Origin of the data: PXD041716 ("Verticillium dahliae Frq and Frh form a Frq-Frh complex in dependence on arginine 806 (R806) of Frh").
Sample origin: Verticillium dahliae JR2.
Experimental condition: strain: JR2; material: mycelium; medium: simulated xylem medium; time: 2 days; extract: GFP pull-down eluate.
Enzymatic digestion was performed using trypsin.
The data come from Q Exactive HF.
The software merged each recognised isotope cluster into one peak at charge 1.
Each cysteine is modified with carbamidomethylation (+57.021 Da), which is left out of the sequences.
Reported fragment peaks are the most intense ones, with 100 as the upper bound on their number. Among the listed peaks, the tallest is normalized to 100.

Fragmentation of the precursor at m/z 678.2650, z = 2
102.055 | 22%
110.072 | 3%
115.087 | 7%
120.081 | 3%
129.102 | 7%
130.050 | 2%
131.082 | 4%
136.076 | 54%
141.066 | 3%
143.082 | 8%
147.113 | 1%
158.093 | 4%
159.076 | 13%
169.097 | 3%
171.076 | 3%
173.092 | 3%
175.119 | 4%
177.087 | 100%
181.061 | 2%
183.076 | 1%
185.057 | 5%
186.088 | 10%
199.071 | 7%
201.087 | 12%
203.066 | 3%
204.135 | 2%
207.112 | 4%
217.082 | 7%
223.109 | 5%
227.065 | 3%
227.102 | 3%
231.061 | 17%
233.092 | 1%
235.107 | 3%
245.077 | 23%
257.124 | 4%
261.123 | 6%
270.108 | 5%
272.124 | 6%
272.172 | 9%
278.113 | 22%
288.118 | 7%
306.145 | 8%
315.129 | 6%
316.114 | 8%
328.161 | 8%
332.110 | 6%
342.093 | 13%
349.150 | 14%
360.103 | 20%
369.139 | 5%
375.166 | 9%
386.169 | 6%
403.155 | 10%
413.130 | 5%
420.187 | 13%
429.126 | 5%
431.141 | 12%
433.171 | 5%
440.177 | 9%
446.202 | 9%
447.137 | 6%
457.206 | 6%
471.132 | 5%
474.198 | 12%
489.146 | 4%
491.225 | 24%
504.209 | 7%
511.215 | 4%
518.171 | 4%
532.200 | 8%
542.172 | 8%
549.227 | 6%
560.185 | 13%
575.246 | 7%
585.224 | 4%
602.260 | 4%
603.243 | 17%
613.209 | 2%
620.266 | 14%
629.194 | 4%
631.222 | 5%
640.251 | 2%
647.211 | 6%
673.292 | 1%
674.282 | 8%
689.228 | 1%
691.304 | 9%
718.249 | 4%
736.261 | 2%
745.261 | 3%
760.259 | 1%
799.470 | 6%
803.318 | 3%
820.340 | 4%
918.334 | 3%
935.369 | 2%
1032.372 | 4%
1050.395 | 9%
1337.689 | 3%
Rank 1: AAYNAEAEDDESA
How sure: 0.99
Mods: none; Monoisotopic mass: 1354.5161 Da; Precursor mass error: -0.5 ppm; Share of listed intensity explained: 71%; Organism: Verticillium dahliae; Measured neutral mass: 1354.515 Da
Matched peaks: immonium E (102.055), a2 (115.087), immonium Y (136.076), b2 (143.082), int(NA-28) (158.093), y2-18 (159.076), int(AE-28) (173.092), y2 (177.087), int(AE-18) (183.076), int(NA) (186.088), int(ES-18) (199.071), int(AE) (201.087), int(DD-28) (203.066), int(AY-28) (207.112), int(ES) (217.082), int(ED-18) (227.065), int(DD) (231.061), int(AY) (235.107), int(ED) (245.077), int(AEA) (272.124), int(YN) (278.113), y3-18 (288.118), b3 (306.145), int(NAE) (315.129), int(AED) (316.114), int(DES) (332.110), int(EDD-18) (342.093), int(AYN) (349.150), int(EDD) (360.103), int(NAEA) (386.169), b4 (420.187), int(AEDD) (431.141), int(DDES) (447.137), b5-17 (474.198), int(EDDE) (489.146), b5 (491.225), y5-18 (518.171), b6-18 (602.260), b6-17 (603.243), b6 (620.266), y6-18 (647.211), b7-18 (673.292), b7-17 (674.282), b7 (691.304), y7-18 (718.249), y7 (736.261), b8-17 (803.318), b8 (820.340), b9 (935.369), b10 (1050.395)